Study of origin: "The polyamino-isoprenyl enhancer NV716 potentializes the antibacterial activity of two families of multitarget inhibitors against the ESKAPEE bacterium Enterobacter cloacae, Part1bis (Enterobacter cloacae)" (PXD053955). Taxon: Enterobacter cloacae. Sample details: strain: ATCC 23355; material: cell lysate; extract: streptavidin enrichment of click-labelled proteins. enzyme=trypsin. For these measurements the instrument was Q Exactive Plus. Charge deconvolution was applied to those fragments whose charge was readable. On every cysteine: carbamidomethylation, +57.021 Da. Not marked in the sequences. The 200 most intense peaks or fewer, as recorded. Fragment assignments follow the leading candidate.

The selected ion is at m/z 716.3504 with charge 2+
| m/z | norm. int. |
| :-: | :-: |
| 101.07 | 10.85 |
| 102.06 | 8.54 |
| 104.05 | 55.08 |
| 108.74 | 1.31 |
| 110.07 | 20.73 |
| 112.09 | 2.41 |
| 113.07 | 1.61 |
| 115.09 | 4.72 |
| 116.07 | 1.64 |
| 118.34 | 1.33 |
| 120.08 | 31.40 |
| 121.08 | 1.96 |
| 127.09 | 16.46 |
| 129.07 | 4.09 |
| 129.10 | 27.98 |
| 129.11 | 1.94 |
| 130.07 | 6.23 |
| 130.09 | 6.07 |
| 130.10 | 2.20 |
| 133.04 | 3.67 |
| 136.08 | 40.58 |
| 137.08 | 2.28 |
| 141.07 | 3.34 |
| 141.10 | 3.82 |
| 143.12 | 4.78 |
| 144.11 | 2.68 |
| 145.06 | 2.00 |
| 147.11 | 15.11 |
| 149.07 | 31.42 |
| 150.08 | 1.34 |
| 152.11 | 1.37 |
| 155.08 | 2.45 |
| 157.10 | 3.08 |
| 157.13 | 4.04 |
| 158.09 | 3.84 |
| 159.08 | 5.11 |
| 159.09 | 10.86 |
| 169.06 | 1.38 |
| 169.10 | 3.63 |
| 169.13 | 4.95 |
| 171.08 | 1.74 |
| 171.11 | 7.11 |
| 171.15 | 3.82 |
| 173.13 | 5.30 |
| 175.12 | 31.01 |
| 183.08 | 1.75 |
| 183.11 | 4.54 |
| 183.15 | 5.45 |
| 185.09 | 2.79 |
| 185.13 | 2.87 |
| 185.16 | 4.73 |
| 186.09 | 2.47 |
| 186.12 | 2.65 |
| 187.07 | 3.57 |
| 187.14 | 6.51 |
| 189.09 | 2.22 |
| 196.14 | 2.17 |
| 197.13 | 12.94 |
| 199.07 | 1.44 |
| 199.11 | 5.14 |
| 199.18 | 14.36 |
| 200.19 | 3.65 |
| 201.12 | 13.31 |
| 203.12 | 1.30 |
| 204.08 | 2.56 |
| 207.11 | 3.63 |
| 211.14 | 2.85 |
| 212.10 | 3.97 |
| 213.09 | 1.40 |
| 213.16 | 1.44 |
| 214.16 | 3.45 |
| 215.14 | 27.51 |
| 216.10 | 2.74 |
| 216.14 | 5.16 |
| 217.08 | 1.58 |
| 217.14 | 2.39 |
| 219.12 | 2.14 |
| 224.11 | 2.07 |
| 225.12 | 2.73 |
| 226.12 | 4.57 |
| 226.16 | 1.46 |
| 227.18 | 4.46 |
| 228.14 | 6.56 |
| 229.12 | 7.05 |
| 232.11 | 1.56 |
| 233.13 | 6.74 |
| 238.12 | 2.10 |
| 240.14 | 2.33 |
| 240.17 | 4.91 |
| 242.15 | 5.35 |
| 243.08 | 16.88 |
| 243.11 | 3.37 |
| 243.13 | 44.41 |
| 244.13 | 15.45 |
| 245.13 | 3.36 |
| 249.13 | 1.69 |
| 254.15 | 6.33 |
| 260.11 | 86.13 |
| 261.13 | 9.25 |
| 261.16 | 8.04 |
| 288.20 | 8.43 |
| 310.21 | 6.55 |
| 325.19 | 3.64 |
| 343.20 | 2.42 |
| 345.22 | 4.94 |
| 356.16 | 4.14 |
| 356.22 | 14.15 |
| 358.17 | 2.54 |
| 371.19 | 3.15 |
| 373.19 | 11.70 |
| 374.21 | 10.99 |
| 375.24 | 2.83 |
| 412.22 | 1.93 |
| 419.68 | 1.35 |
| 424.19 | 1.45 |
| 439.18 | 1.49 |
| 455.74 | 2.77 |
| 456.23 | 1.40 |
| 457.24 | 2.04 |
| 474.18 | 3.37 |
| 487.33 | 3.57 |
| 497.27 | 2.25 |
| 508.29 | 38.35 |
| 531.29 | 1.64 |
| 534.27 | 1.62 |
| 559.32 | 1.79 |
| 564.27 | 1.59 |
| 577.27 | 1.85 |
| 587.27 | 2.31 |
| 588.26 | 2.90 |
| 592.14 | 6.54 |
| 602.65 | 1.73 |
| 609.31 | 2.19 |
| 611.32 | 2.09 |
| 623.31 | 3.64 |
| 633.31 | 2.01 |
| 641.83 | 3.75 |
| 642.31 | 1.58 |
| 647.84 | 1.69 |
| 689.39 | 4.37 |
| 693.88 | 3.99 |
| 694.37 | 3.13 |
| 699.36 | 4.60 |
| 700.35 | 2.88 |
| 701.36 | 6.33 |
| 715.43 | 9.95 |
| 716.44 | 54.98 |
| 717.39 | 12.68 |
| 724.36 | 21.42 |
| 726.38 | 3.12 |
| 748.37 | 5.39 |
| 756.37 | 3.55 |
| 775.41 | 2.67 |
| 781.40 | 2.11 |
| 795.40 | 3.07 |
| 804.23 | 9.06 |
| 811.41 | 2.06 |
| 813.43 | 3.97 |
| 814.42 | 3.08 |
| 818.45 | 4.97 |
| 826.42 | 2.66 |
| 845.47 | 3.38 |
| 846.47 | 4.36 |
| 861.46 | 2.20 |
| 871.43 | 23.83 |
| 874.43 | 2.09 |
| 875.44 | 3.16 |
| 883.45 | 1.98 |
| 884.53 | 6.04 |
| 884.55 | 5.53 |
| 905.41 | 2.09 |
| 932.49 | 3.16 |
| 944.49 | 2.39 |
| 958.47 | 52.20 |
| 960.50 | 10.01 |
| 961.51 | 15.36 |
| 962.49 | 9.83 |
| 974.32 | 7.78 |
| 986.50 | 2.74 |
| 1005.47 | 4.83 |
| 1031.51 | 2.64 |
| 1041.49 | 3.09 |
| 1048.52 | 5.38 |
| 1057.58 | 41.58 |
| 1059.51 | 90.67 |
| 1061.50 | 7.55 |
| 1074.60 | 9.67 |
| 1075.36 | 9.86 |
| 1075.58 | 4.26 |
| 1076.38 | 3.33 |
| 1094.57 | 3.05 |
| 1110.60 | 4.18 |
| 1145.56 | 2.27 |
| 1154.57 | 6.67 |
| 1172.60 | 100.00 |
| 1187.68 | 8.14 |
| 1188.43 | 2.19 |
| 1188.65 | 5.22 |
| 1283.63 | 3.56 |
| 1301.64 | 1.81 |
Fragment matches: 175.12 [y1]; 288.20 [y2]; 345.22 [y3]; 508.29 [y4]; 623.31 [y5]; 724.36 [y6]; 871.43 [y7]; 958.47 [y8]; 1059.51 [y9]; 1172.60 [y10]; 260.11 [b2]; 373.19 [b3]; 158.09 [y1-NH3]; 1041.49 [y9-H2O]; 1283.63 [y11-NH3]; 641.83 [y11-H2O^2]; 642.31 [y11-NH3^2]; 243.08 [b2-NH3]; 356.16 [b3-NH3]; 456.23 [b4-H2O]; 232.11 [a2]; 143.12 [internal-GL-CO]; 171.08 [internal-TS-H2O]; 171.11 [internal-GL]; 187.14 [internal-LT-CO]; 189.09 [internal-TS]; 197.13 [internal-LT-H2O]; 199.07 [internal-TD-H2O]; 214.16 [internal-QL-CO]; 215.14 [internal-LT]; 217.08 [internal-TD]; 242.15 [internal-QL]; 249.13 [internal-FT]; 325.19 [internal-QLT-H2O]; 343.20 [internal-QLT]; 101.07 [imm(Q)]; 104.05 [imm(M)]; 112.09 [imm(R-NH3)]; 120.08 [imm(F)]; 129.11 [imm(R)]; 136.08 [imm(Y)]; 121.08 [imm(F) isotope]; 137.08 [imm(Y) isotope]; 216.14 [internal-LT isotope]
Putative peptide: MQLTSFTDYGLR
Confidence: confident
Next best: n/a
Mods: none
Chemical formula: C63H98N16O20S
Share of listed intensity explained: 46%
Cleavages seen: 10 of 11
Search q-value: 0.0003
Stretches of unproven order: M1-Q2